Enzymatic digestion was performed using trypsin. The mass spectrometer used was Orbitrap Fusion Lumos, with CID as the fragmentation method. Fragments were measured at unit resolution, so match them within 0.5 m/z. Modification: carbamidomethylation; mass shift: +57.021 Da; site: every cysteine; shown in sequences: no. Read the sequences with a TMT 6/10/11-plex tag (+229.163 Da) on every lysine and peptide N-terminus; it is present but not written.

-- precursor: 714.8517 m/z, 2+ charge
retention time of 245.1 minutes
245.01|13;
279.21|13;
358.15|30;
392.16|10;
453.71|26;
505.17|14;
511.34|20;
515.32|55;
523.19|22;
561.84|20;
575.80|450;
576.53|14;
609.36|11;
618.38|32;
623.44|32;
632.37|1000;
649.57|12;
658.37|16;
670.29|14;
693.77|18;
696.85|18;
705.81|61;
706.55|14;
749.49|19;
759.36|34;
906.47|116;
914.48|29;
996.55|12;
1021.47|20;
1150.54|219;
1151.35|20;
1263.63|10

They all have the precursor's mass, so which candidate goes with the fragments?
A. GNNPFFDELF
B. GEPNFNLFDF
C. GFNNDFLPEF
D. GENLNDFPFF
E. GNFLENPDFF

Selected: A, GNNPFFDELF. A count of matched b and y ions gives 10 for A, 1 for B, 3 for C, 1 for D and 1 for E.

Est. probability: 99%
Annotation:
279.21,y2+
523.19,y4+
914.48,y7+
515.32,b3+
759.36,b5+
906.47,b6+
1021.47,b7+
1150.54,b8+
1263.63,b9+
705.81,parent-H2O++
1151.35,b8+ 13C